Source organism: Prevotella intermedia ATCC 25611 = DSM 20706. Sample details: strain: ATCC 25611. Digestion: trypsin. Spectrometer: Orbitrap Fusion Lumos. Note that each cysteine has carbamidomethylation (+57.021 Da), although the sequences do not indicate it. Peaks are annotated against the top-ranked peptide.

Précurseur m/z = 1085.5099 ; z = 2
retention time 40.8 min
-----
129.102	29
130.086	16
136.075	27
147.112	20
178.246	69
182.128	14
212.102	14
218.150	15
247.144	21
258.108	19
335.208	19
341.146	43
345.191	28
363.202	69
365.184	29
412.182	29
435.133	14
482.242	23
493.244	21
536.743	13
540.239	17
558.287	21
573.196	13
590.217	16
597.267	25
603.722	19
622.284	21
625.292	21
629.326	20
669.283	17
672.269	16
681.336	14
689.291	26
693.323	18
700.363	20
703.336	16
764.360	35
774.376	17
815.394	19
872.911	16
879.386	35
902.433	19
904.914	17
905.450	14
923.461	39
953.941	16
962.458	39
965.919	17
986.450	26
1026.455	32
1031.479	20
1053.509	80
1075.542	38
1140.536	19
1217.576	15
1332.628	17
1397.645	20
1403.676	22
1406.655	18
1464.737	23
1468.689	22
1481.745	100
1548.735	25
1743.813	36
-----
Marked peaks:
- 147.112: y1
- 482.242: y4
- 597.267: y5
- 923.461: y8
- 1481.745: y13
- 258.108: b3
- 590.217: b6
- 689.291: b7
- 986.450: b10
- 129.102: y1-18
- 130.086: y1-17
- 905.450: y8-18
- 341.146: b4-64
- 412.182: b5-64
- 573.196: b6-17
- 625.292: b7-64
- 672.269: b7-17
Likeliest peptide: AGEM(+15.99)ANVPVTFNPTKDGMFK
Probability correct: 0.90
Modifications: oxidation on M4
Explained intensity: 29%
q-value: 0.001
Precursor neutral mass: 2169.005 Da